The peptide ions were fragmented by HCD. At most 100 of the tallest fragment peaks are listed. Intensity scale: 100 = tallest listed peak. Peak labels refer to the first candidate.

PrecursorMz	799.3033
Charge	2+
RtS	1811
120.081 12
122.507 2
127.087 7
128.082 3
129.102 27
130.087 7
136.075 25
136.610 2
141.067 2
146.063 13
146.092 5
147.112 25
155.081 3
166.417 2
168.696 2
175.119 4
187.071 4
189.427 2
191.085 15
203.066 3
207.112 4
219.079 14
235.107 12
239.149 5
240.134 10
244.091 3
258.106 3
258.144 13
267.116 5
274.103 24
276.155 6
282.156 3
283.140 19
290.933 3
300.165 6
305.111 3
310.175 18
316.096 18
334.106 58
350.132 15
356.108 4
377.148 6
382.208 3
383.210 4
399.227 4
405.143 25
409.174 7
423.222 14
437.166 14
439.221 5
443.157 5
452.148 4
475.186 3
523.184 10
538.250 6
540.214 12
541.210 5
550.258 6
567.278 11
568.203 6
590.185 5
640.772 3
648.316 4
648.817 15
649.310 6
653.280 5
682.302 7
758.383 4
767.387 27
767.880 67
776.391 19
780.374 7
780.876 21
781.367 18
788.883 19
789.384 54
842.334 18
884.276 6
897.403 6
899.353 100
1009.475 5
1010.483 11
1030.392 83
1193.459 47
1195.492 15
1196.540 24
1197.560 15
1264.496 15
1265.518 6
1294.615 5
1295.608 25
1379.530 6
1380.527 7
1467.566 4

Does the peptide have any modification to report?
Yes, this peptide carries carbamidomethylation on C8.

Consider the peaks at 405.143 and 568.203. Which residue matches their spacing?
Gap: 163.060 | Match: tyrosine (Y) | Residue mass: 163.063

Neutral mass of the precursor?
Neutral mass: 1596.592 Da; formula: (m/z − 1.00728) × 2.

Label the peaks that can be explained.
147.112	y1 +K
310.175	y2 +Y
439.221	y3 +E
567.278	y4 +Q
682.302	y5 +D
842.334	y6 +C[+57.0215]
899.353	y7 +G
1030.392	y8 +M
1193.459	y9 +Y
1264.496	y10 +A
1379.530	y11 +D
219.079	b2 +MS
334.106	b3 +D
405.143	b4 +A
568.203	b5 +Y
129.102	y1-H2O
130.087	y1-NH3
316.096	b3-H2O
191.085	a2
377.148	a4
540.214	a5
187.071	int(DA)
203.066	int(SD)
207.112	int(AY-CO)
235.107	int(AY)
244.091	int(DQ)
258.106	int(QE)
274.103	int(SDA)
350.132	int(DAY)
437.166	int(SDAY)
136.075	imm Y
1380.527	y11 iso1

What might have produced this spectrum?
MSDAYMGC[+57.0215]DQEYK
Confidence: 0.99

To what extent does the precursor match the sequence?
+1.6 ppm, based on a calculated m/z of 799.3020.

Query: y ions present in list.
y1, y2, y3, y4, y5, y6, y7, y8, y9, y10 and y11.